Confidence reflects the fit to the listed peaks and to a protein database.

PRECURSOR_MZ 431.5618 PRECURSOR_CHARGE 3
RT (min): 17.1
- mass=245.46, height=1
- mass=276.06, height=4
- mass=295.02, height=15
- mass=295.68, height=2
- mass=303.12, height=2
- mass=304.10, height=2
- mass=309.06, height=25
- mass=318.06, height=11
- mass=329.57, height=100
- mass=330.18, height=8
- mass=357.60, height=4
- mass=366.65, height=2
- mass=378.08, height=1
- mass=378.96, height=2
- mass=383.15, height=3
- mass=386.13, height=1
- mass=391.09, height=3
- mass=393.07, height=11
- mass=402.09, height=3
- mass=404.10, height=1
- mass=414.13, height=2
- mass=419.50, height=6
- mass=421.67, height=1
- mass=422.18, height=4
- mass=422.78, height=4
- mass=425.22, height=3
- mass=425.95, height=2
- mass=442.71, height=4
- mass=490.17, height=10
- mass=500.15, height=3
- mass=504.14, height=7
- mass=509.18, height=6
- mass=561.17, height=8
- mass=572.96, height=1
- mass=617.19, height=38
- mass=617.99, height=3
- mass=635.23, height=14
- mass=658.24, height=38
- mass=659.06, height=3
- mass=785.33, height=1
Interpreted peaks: 276.06 (y(2)); 391.09 (y(3)); 490.17 (y(4)); 561.17 (y(5)); 658.24 (y(6)); 329.57 (y(6)++); 635.23 (b(5)); 318.06 (b(5)++); 366.65 (b(6)++); 402.09 (b(7)++); 504.14 (b(4)-H2O); 617.19 (b(5)-H2O); 309.06 (b(5)-H2O++); 357.60 (b(6)-H2O++); 393.07 (b(7)-H2O++); 442.71 (b(8)-H2O++); 500.15 (b(9)-H2O++); 659.06 (y(6) 13C)
Top hit: EKTYLPAVDEK
Reliability: confident, 99%
Next best: none close
Modifications: none; Calculated monoisotopic mass: 1291.6660 Da; Neutral mass: 1291.664 Da; Specificity: one end was not made by the enzyme; Order not shown by the fragments: E1-L5, E10-K11

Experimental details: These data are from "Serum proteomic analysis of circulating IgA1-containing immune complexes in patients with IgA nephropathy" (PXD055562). Sample source (organism): Homo sapiens. enzyme=trypsin. Tandem mass spectra were obtained on LTQ Orbitrap Velos. Fragments were measured at unit resolution, so match them within 0.5 m/z.